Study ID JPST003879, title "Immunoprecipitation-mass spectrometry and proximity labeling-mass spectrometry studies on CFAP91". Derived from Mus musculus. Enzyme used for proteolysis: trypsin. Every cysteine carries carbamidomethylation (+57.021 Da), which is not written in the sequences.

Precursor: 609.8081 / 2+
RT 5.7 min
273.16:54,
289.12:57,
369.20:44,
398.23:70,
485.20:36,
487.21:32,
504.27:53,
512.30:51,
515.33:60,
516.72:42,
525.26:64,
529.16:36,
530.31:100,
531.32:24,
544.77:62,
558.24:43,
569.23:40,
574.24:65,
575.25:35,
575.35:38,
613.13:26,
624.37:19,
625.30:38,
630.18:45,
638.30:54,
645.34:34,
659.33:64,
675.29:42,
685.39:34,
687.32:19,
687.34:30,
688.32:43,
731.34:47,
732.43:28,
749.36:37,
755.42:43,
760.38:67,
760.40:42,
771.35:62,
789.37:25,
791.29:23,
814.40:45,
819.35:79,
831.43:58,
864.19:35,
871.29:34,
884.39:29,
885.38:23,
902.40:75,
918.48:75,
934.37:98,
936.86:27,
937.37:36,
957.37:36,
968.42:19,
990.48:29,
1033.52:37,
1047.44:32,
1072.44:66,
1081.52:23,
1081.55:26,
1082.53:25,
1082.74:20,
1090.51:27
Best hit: HYGESITNIGK
ID confidence: high
Formula: C53H83N15O18 | Intensity explained: 10% | Backbone bonds with an ion: 5 of 10
Peak identities: y7+ = 732.43 | y9+ = 918.48 | y10+ = 1081.55 | b6+ = 687.32 | b8+ = 902.40 | b8-H2O+ = 884.39 | b8-NH3+ = 885.38